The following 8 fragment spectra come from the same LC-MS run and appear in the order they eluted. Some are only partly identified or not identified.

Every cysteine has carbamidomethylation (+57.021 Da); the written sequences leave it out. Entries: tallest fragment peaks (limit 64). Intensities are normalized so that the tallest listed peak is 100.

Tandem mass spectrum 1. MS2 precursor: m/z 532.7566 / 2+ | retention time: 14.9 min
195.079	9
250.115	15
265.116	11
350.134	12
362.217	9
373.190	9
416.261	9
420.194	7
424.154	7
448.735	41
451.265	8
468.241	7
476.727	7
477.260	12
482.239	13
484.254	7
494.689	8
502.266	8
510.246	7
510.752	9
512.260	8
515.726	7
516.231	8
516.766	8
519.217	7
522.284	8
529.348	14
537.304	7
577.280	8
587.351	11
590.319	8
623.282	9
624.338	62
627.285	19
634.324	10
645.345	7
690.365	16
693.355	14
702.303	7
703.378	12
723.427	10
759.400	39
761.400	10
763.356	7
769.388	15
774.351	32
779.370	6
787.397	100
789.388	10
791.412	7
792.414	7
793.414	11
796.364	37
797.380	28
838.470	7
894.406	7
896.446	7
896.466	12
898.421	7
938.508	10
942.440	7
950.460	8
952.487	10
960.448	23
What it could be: {"NYYSFDKK": "85%"}
Modifications: none; Error: +1.1 ppm; Matched intensity: 26%; Measured neutral mass: 1063.499 Da
Annotated peaks: y4 537.30, y5 624.34, y6 787.40, y7 950.46, y6-H2O 769.39, b3-NH3 424.15, a2 250.12, SFD internal 350.13

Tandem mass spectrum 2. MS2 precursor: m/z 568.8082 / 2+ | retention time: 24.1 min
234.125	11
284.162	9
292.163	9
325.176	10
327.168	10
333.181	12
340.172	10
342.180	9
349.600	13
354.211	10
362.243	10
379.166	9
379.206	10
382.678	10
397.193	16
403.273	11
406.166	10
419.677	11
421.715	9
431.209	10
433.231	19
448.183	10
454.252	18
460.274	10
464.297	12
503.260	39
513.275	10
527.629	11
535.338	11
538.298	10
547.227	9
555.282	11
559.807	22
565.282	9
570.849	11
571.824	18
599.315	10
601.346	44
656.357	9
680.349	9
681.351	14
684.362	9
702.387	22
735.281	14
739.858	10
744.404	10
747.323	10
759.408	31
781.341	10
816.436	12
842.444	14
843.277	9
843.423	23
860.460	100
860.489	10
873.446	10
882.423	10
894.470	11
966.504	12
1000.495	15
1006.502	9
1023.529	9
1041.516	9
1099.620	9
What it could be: {"IYTGTGAIGQR": "65%", "IYTGTGALGQR": "30%"}
Measured neutral mass: 1135.602 Da
Annotated peaks under the best match: y6 601.35, y7 702.39, y8 759.41, y9 860.46, y10 1023.53, y9-H2O 842.44, y9-NH3 843.42, y10-NH3 1006.50, y10-H2O++ 503.26, b9-H2O 816.44, parent-H2O++ 559.81

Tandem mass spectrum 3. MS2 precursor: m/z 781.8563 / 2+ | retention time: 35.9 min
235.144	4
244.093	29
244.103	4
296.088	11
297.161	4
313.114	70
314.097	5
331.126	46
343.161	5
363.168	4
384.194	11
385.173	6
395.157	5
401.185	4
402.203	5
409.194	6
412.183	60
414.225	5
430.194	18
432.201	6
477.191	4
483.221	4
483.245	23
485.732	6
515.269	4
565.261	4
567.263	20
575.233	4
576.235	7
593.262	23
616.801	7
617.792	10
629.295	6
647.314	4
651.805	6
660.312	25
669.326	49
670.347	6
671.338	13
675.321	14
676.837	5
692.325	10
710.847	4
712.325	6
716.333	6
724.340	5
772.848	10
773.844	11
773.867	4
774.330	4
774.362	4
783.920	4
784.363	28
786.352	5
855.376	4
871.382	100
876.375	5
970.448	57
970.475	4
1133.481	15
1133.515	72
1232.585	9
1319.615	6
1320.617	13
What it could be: {"DQSVYVSDWGNHR": "99%"}
Modifications: none; Error: +4.5 ppm; Matched intensity: 76%; Measured neutral mass: 1561.698 Da
Annotated peaks: y4 483.25, y5 669.33, y6 784.36, y7 871.38, y8 970.45, y8++ 485.73, y9 1133.52, y9++ 567.26, y10 1232.59, y10++ 616.80, y11 1319.62, y11++ 660.31, y12++ 724.34, b2 244.09, b3 331.13, b4 430.19, b5 593.26, b6 692.33, y3-NH3 409.19, y11-NH3++ 651.81, b3-H2O 313.11, b3-NH3 314.10, b4-H2O 412.18, b5-NH3 576.24, b8-H2O 876.38, a4 402.20, a5 565.26, parent-H2O++ 772.85

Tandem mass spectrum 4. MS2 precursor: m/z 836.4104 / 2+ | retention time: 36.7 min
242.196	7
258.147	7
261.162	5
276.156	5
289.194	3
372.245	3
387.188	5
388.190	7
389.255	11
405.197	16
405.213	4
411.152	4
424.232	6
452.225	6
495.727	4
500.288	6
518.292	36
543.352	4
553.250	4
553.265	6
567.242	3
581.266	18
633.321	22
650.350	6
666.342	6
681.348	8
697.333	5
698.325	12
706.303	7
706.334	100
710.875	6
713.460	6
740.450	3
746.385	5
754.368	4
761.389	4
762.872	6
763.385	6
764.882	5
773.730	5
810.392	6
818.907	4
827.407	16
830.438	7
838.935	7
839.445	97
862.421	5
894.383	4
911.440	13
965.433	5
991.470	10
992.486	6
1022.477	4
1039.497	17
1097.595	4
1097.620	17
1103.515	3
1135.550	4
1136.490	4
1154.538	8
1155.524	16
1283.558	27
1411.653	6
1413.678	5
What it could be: {"IDQLYQTCFNELK": "45%"}
Measured neutral mass: 1670.806 Da
Annotated peaks: y5 650.35, y6 810.39, y7 911.44, y8 1039.50, b5 633.32, b6 761.39, b7 862.42, b8 1022.48, b10 1283.56, parent-H2O++ 827.41

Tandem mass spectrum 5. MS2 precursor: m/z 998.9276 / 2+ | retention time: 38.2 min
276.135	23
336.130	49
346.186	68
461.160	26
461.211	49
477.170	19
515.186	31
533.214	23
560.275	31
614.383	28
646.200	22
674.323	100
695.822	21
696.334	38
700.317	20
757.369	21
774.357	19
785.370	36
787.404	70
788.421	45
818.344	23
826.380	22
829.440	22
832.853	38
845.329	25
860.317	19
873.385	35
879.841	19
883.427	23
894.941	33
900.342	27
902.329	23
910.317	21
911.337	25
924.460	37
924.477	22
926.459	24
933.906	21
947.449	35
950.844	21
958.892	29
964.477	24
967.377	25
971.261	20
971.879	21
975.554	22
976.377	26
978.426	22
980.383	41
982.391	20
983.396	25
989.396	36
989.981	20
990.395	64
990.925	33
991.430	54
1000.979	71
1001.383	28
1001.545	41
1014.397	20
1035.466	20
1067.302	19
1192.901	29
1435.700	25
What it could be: no reliable match
Measured neutral mass: 1995.841 Da

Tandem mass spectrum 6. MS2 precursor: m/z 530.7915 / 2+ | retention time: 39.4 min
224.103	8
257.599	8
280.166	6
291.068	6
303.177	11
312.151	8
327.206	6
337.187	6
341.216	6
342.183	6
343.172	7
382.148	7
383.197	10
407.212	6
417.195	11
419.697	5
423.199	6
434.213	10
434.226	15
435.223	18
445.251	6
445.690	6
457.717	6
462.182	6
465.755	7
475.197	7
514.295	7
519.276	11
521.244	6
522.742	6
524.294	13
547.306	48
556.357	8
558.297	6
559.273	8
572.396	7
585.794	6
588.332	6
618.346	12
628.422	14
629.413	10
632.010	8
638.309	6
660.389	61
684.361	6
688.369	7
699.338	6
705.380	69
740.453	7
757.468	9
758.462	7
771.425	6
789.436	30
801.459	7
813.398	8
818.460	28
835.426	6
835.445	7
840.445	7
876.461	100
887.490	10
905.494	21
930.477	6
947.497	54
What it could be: {"LASEILMQR": "98%"}
Modifications: none; Error: -5.9 ppm; Matched intensity: 42%; Measured neutral mass: 1059.568 Da
Annotated peaks: y2 303.18, y3 434.21, y4 547.31, y5 660.39, y6 789.44, y7 876.46, y8 947.50, b5 514.30, y3-NH3 417.20, y6-H2O 771.43, y8-NH3 930.48, b4-H2O 383.20

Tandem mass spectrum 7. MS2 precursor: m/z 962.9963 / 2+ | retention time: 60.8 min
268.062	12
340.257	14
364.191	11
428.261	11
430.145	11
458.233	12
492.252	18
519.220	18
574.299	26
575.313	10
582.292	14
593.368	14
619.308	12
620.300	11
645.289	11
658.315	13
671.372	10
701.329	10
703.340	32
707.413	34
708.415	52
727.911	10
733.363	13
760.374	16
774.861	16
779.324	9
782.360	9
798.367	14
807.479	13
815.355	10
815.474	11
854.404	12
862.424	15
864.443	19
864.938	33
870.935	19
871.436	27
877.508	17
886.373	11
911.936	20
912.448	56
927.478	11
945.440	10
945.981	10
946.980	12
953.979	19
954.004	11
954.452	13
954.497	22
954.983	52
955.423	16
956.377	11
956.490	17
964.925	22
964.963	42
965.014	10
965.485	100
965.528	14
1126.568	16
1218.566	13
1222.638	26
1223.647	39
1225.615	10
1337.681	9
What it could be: none found
Measured neutral mass: 1923.978 Da

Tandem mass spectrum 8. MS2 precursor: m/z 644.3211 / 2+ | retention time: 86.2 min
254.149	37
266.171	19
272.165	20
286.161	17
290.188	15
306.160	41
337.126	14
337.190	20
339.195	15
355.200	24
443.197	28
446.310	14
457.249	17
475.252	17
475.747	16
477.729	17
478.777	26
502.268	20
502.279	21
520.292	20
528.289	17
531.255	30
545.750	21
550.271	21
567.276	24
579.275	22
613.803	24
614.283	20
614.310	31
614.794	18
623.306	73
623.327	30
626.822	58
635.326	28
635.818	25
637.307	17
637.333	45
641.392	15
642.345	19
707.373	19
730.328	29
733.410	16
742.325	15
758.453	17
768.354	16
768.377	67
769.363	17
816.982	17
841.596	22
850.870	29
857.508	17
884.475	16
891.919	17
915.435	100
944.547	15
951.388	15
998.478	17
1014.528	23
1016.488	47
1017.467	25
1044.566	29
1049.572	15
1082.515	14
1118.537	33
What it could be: no peptide assigned
Measured neutral mass: 1286.628 Da

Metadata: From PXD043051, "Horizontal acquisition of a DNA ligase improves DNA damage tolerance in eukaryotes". Sampled organism(s): Adineta vaga. Sample conditions: material: whole animal soluble protein extract. The enzyme used for digestion was trypsin. Acquisition instrument: timsTOF Pro.